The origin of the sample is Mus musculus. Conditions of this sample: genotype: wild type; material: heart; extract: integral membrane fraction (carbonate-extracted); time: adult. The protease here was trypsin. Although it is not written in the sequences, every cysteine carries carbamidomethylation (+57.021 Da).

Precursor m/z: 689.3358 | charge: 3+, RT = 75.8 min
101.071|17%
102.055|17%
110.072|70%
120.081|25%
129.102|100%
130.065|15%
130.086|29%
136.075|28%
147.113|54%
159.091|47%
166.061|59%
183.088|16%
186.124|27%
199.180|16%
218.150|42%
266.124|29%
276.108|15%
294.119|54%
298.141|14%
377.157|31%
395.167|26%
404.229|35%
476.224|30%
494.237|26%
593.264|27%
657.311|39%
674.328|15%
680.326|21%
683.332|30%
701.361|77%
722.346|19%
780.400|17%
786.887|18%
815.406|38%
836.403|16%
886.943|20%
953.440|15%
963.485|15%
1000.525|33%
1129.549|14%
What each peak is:
147.113: y1
218.150: y2
404.229: y3
701.361: y6
815.406: y7
1000.525: y9
786.887: y14 2+
886.943: y16 2+
166.061: b1
294.119: b2
395.167: b3
494.237: b4
722.346: b6
129.102: y1-H2O
130.086: y1-NH3
276.108: b2-H2O
377.157: b3-H2O
476.224: b4-H2O
266.124: a2
186.124: internal-GK
298.141: internal-PAE
101.071: imm Q
102.055: imm E
110.072: imm H
159.091: imm W
Best candidate: (fo)-HQTVLDNTEGKNPAEWAK, 0.90
PTMs: formylation on the N-terminus | Chemical formula: C89H136N26O31 | Calculated mass: 2064.9865 Da | Precursor error: -0.4 ppm | Cleavages seen: 11 of 17 | Residues the ladder does not order: L5-D6, N7-E9, G10-K11, P13-E15